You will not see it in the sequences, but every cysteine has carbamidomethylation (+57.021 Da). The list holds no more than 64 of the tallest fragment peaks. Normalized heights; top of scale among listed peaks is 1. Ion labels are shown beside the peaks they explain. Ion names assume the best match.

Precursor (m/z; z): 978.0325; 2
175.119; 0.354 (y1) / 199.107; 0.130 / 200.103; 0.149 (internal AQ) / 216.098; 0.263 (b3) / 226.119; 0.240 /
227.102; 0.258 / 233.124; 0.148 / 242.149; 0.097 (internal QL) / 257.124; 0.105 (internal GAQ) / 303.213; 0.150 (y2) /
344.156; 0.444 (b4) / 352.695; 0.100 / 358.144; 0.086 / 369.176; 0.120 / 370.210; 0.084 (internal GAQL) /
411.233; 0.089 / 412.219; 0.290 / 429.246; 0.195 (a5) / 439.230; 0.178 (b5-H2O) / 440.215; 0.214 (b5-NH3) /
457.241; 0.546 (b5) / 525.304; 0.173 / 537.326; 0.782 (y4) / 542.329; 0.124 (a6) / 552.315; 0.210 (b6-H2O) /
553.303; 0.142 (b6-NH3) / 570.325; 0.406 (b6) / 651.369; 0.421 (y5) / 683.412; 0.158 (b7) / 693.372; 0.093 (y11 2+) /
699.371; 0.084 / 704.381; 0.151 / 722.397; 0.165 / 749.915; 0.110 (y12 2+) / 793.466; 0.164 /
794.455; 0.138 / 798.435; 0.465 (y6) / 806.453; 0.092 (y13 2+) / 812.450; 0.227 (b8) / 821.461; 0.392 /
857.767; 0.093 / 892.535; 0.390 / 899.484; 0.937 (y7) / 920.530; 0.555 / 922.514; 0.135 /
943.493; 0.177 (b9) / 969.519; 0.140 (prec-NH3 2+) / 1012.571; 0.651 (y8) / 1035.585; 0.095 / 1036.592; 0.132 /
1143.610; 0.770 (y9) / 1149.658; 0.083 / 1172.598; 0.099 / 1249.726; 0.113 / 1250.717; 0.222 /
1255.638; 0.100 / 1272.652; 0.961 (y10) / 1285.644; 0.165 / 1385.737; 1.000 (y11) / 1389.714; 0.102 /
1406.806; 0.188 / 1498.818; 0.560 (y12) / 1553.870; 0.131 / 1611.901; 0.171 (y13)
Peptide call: SGAQLLLEMLTFNPHKR, probability 0.99
Modified residues: none
Theoretical neutral mass: 1954.0459 Da
Error: +2.3 ppm
Explained intensity: 68%
Protein: Cyclin-dependent kinase 4 (CDK4, P11802)
Position in protein: 267-283
Measured neutral mass: 1954.050 Da
Residues whose order the peaks leave open: S1-A3, P14-H15

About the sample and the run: Organism(s): Homo sapiens. Fragmentation used: HCD.